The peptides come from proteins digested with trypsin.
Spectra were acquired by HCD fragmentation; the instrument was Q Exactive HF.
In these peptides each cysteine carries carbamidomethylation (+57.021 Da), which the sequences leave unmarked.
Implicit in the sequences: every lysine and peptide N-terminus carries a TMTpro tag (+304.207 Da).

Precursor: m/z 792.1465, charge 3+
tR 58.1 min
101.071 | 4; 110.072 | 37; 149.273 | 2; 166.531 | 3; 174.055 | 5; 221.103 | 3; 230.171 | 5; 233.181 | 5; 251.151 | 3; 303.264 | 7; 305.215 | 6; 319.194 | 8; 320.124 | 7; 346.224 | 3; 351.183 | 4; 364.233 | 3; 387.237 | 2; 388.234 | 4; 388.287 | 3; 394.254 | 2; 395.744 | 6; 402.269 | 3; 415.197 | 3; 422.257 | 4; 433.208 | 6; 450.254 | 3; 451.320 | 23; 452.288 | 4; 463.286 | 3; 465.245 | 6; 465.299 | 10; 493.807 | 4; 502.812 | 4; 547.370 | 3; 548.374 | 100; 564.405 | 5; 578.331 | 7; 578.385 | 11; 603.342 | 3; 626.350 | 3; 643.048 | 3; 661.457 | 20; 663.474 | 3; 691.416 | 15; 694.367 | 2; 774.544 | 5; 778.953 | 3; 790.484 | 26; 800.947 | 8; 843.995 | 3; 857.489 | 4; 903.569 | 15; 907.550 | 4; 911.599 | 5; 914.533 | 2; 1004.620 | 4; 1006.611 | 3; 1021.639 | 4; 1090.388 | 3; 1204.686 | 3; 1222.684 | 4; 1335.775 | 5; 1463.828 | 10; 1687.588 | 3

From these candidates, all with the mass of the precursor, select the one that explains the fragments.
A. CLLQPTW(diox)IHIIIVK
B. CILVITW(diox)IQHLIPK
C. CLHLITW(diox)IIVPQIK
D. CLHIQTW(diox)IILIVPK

Option B, CILVITW(diox)IQHLIPK. b and y ions matched to peaks: 5 for A, 16 for B, 4 for C and 4 for D.

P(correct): 0.90
Peak identities:
451.320,y1
548.374,y2
661.457,y3
774.544,y4
911.599,y5
465.245,b1
578.331,b2
691.416,b3
790.484,b4
903.569,b5
1004.620,b6
1222.684,b7
1335.775,b8
1463.828,b9
800.947,b10²⁺
857.489,b11²⁺
251.151,int(HL)
320.124,int(TW(diox))
364.233,int(HLI)
415.197,int(ITW(diox)-H2O)
433.208,int(ITW(diox))
101.071,imm. Q
110.072,imm. H
305.215,cleaved tag